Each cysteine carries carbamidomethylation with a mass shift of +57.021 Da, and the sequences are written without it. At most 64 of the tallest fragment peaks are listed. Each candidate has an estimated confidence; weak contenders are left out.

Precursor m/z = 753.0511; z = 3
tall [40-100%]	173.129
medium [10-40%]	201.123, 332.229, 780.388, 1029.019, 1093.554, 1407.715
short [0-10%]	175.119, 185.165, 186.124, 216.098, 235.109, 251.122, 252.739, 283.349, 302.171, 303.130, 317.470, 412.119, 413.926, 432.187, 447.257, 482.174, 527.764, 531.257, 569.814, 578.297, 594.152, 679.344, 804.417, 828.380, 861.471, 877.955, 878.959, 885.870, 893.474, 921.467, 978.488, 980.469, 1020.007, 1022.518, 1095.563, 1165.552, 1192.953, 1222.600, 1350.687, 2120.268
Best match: TVTNSFTVGKEAEITTMDGKK, confident
Modified residues: none
Theoretical neutral mass: 2256.1308 Da
Explained intensity: 77%
Backbone bonds with an ion: 16 of 20
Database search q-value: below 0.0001
Residues the ladder does not order: T1-V2, T7-V8, G19-K21
Annotated peaks:
332.23  y3
447.26  y4
578.30  y5
679.34  y6
780.39  y7
893.47  y8
1022.52  y9
1093.55  y10
1222.60  y11
1350.69  y12
1407.72  y13
804.42  y15++
877.96  y16++
921.47  y17++
978.49  y18++
1029.02  y19++
201.12  b2
302.17  b3
1020.01  y19-H2O++
173.13  a2
186.12  int. GK
216.10  int. TN
235.11  int. SF
303.13  int. TNS

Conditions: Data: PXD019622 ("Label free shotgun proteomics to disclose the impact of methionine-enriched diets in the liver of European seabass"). Source species: Dicentrarchus labrax. Conditions of this sample: material: liver; time: 85 days of feeding. Digestion protease: trypsin. For these measurements the instrument was Q Exactive.